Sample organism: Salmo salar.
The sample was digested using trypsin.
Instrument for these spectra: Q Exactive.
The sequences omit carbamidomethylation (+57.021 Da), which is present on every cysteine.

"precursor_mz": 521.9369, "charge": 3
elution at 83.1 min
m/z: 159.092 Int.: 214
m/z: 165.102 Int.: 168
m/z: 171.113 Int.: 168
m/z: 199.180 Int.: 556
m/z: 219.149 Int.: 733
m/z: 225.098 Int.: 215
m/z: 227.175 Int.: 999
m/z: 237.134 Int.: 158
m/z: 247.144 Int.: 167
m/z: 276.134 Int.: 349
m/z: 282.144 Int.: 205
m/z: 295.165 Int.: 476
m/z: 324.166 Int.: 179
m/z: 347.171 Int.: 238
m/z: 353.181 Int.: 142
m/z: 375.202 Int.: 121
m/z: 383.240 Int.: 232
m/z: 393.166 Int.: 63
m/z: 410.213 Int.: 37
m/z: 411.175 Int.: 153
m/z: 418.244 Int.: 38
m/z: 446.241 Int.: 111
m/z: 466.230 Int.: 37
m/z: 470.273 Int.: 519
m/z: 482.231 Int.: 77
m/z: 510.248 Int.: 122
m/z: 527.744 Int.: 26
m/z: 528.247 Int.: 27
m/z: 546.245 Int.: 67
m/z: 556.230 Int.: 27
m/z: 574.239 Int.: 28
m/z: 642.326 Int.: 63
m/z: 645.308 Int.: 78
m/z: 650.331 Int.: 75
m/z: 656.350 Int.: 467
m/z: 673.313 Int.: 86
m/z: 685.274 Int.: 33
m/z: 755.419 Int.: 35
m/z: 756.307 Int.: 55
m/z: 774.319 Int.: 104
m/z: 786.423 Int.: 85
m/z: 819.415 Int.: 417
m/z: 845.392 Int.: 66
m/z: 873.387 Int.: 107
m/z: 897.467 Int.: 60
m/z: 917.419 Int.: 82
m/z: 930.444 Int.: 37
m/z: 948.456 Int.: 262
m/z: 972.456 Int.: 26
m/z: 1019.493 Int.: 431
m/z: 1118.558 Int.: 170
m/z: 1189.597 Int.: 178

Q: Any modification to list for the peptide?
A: No modification to report.

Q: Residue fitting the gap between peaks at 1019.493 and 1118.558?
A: Spacing 99.065 -> valine (V), residue mass 99.068.

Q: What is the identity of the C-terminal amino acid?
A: The residue is lysine (K).

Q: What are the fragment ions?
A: 159.092 -> imm(W), 171.113 -> AV internal, 219.149 -> a2, 225.098 -> SH internal, 237.134 -> HV internal, 247.144 -> b2, 276.134 -> FQ internal, 324.166 -> SHV internal, 347.171 -> FQA internal, 375.202 -> b3, 383.240 -> y3, 393.166 -> WSH-18 internal, 410.213 -> y6(2+), 411.175 -> WSH internal, 418.244 -> a4, 446.241 -> b4, 470.273 -> y4, 510.248 -> y8(2+), 574.239 -> YWSH internal, 650.331 -> y11-18(2+), 656.350 -> y5, 819.415 -> y6, 930.444 -> y7-18, 948.456 -> y7, 1019.493 -> y8, 1118.558 -> y9, 1189.597 -> y10

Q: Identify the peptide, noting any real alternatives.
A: VFQAVAEYWSHVK (99%)

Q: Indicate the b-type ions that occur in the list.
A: b2, b3 and b4.

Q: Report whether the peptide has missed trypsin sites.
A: No missed sites.

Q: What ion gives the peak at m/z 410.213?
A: m/z 410.213 is due to y6(2+), that is, the last 6 residues (YWSHVK), charge 2+.